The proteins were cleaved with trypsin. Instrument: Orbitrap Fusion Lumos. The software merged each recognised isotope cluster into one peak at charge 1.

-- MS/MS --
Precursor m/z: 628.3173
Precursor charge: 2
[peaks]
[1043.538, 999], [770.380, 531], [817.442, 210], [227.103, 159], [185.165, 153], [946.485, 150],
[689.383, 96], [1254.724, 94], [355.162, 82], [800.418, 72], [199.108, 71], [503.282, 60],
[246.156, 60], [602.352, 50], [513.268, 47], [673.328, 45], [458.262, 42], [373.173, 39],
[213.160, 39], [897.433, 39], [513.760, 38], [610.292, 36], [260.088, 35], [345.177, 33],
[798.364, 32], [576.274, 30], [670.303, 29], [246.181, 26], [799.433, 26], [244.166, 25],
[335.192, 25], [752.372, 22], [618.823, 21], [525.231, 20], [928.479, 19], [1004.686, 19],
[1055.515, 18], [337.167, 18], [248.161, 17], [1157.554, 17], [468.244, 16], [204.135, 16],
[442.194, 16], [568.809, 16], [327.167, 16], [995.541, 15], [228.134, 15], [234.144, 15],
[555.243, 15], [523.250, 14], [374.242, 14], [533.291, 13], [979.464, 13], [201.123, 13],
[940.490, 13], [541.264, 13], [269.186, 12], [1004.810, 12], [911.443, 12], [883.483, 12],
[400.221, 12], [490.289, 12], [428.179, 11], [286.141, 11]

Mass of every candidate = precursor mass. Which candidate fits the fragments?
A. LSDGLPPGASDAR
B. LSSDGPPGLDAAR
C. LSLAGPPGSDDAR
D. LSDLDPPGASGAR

A, which is LSDGLPPGASDAR.

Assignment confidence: 99%
Fragment matches:
* 201.123 = b2
* 246.156 = y2
* 260.088 = internal SDG
* 286.141 = internal DGL
* 337.167 = y7(2+)
* 345.177 = a4
* 355.162 = b4-H2O
* 373.173 = b4
* 428.179 = internal PGASD
* 468.244 = b5-H2O
* 525.231 = internal PPGASD
* 576.274 = y6
* 673.328 = y7
* 752.372 = y8-H2O
* 770.380 = y8
* 940.490 = y10
* 1055.515 = y11